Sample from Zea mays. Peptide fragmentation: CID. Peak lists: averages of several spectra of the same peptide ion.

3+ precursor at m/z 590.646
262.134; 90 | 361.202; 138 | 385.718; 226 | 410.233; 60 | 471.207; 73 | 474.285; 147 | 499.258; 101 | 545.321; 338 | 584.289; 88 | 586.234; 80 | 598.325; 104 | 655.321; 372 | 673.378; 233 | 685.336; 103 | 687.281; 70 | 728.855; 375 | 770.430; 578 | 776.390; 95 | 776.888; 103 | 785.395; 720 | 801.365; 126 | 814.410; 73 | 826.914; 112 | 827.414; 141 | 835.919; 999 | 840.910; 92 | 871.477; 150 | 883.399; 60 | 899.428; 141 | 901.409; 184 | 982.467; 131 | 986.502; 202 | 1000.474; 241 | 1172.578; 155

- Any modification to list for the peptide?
  Nope.

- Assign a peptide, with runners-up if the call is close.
  VTIFHWDTPQALVDK (confidence 0.99)

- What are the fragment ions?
  y2 (262.13) | y3 (361.20) | y7^2 (385.72) | internal PQAL (410.23) | internal FHW (471.21) | y4 (474.29) | internal TIFH (499.26) | y5 (545.32) | internal IFHW (584.29) | internal FHWD (586.23) | b5 (598.33) | y11^2 (655.32) | y6 (673.38) | y12^2 (728.86) | y7 (770.43) | y13-H2O^2 (776.39) | y13-NH3^2 (776.89) | y13^2 (785.40) | y14-H2O^2 (826.91) | y14-H2O^2 isotope (827.41) | y14^2 (835.92) | y8 (871.48) | b7 (899.43) | b8-H2O (982.47) | y9 (986.50) | b8 (1000.47) | y10 (1172.58)